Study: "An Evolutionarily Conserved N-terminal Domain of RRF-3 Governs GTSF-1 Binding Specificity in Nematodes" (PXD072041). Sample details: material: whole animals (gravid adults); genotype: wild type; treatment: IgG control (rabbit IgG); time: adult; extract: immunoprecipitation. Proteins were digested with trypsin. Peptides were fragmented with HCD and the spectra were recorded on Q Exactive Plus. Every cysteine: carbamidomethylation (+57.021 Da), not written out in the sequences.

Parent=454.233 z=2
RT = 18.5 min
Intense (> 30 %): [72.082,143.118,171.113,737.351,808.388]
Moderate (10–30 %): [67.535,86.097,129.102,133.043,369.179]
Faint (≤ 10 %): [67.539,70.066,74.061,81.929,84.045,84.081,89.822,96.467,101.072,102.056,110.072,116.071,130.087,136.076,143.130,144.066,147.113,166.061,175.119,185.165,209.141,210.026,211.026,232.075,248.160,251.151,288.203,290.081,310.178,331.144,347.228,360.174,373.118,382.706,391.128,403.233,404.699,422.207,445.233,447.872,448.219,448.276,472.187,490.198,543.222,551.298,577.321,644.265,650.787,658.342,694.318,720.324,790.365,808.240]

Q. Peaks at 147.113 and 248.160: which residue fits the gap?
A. The difference is 101.047, which corresponds to threonine (T), residue mass 101.048.

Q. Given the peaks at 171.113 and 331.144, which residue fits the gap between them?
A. The difference is 160.031, which corresponds to cysteine (C) with carbamidomethylation, residue mass 160.031.

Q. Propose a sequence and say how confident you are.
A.
  VACETVTK, high

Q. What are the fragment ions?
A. {"immonium V": 72.082, "a2": 143.118, "y6": 737.351, "b2": 171.113, "y7": 808.388, "y6²⁺": 369.179, "y1-H2O": 129.102, "immonium C(cam)": 133.043, "y5": 577.321, "y1": 147.113, "y2": 248.160, "y4": 448.276, "immonium K-NH3": 84.081, "y7²⁺": 404.699, "immonium E": 102.056, "y1-NH3": 130.087, "internal-AC": 232.075, "b3": 331.144, "y3": 347.228, "internal-CET": 391.128, "y6-H2O²⁺": 360.174, "y6-NH3": 720.324, "internal-CE": 290.081, "immonium T": 74.061, "internal-CET-H2O": 373.118, "immonium E-H2O": 84.045, "b5-H2O": 543.222, "internal-CETV": 490.198}

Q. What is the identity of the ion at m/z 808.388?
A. The signal at m/z 808.388 corresponds to y7, namely the last 7 residues (ACETVTK), charge 1+.

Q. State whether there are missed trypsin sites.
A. No missed sites.

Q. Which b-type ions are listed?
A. b2 and b3.